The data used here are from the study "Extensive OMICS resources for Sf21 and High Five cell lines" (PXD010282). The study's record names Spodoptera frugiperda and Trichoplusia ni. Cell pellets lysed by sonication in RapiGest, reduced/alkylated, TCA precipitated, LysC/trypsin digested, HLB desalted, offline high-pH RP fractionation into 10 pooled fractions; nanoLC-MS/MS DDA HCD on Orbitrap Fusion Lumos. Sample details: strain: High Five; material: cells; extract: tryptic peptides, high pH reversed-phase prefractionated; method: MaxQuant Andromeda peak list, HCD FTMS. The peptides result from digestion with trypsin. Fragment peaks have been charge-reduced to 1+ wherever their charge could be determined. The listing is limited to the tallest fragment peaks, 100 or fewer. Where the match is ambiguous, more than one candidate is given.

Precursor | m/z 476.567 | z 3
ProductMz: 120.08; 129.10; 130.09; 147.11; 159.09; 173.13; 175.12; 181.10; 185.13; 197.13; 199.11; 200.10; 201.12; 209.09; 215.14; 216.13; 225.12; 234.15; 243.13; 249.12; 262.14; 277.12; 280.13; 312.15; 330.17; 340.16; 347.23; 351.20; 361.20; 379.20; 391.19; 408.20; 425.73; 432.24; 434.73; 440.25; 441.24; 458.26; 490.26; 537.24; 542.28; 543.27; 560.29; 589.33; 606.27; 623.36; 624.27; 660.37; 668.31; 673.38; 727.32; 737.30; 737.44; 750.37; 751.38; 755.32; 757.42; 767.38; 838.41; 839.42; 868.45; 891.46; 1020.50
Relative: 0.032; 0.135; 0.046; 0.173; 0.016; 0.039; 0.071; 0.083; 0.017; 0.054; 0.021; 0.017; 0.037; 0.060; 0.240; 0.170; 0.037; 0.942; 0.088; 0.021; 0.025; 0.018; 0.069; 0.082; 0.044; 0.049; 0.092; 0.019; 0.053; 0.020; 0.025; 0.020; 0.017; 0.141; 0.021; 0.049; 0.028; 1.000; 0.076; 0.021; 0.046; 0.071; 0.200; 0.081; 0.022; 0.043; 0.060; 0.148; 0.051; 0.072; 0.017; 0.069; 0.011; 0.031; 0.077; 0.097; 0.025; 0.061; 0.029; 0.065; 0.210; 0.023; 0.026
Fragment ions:
159.09 imm W
175.12 y1
200.10 b2
361.20 y2
408.20 b4
432.24 y3
537.24 b5
542.28 y4-H2O
543.27 y4-NH3
560.29 y4
606.27 b6-H2O
624.27 b6
673.38 y5
727.32 a7
737.30 b7-H2O
755.32 b7
891.46 y7
1020.50 y8
Match: AQAHESMLQAWR, probability 0.99
Explained intensity: 18%
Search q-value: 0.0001
Protein's organism: Trichoplusia ni